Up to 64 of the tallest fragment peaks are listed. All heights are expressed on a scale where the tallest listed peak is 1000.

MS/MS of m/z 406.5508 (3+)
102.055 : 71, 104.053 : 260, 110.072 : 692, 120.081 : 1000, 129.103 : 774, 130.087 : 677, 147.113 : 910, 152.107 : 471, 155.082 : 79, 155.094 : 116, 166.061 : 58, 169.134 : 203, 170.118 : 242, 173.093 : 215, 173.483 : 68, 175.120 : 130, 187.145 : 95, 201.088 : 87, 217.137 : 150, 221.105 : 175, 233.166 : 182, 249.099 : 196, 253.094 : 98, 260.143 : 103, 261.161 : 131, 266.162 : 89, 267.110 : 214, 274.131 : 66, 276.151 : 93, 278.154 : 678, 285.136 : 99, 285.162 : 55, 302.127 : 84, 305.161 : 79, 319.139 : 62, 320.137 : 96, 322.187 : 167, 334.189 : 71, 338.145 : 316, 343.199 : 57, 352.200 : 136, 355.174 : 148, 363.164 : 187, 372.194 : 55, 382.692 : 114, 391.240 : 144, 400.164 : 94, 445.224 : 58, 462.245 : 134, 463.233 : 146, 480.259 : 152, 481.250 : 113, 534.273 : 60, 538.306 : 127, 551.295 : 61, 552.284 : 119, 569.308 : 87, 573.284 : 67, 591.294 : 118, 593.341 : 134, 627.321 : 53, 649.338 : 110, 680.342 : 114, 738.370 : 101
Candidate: AEHK(+86.04)QFLMK
Confidence in the match: probable, 90%
Lower-ranked matches: -
Modifications: hydroxyisobutyrylation on K4
Theoretical neutral mass: 1216.6274 Da
Intensity explained: 63%
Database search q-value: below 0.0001
Neutral mass: 1216.631 Da
Peak annotations: 102.055 is imm. E, 104.053 is imm. M, 110.072 is imm. H, 120.081 is imm. F, 129.103 is y1-H2O, 130.087 is y1-NH3, 147.113 is y1, 173.093 is a2, 201.088 is b2, 233.166 is int(FL-CO), 249.099 is int(EH-H2O), 260.143 is y2-H2O, 261.161 is int(FL), 267.110 is int(EH), 278.154 is y2, 320.137 is b3-H2O, 338.145 is b3, 343.199 is int(K(+86.04)Q), 352.200 is int(HK(+86.04)), 391.240 is y3, 480.259 is int(HK(+86.04)Q), 534.273 is b4-H2O, 538.306 is y4, 552.284 is b4, 649.338 is y5-NH3, 680.342 is b5

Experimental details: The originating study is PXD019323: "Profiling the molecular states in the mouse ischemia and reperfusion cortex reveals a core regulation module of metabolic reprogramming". This sample is of Mus musculus origin. Digestion enzyme: trypsin. Mass spectrometer: Q Exactive Plus. Fragmentation method: HCD.